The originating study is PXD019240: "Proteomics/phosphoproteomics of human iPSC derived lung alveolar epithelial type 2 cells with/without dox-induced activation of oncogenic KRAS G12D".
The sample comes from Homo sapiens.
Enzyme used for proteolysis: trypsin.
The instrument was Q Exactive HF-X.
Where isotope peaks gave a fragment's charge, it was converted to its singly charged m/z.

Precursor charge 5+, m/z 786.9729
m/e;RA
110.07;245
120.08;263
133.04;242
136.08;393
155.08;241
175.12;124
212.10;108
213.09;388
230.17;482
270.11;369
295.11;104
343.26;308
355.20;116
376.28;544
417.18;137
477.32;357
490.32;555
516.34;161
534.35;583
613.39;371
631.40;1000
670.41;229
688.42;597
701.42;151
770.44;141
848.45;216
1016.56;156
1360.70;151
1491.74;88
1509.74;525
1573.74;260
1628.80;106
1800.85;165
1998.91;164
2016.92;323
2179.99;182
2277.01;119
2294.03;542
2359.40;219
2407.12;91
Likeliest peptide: [+229.1629]-LFPNSLDQTDMHGDSEYNIM[+15.9949]FGPDIC[+57.0215]GPGTK[+229.1629] [near certain, 99%]
Mods: a TMT 6/10/11-plex tag on the N-terminus, oxidation on M20, carbamidomethylation on C26 and a TMT 6/10/11-plex tag on K31 | Calculated mass: 3929.8316 Da | Error: -0.9 ppm | Precursor neutral mass: 3929.828 Da
Fragment assignments: 631.40 is y4 | 688.42 is y5 | 534.35 is y3 | 490.32 is b2 | 376.28 is y1 | 2294.03 is b18 | 230.17 is cleaved tag | 136.08 is Y immonium | 213.09 is int PD | 613.39 is y4-H2O | 270.11 is int GPD | 477.32 is y2 | 2016.92 is b16 | 343.26 is b1 | 120.08 is F immonium | 110.07 is H immonium | 133.04 is C(cam) immonium | 155.08 is int GP | 670.41 is y5-H2O | 848.45 is y6 | 2179.99 is b17 | 1800.85 is b14 | 1998.91 is b16-H2O | 516.34 is y3-H2O | 1016.56 is b7 | 701.42 is b4 | 1360.70 is b10 | 770.44 is b5-H2O | 417.18 is int FGPD | 2277.01 is b18-NH3 | 212.10 is int PN | 1628.80 is b12 | 295.11 is int M[+15.9949]F | 2407.12 is b19 | 1491.74 is b11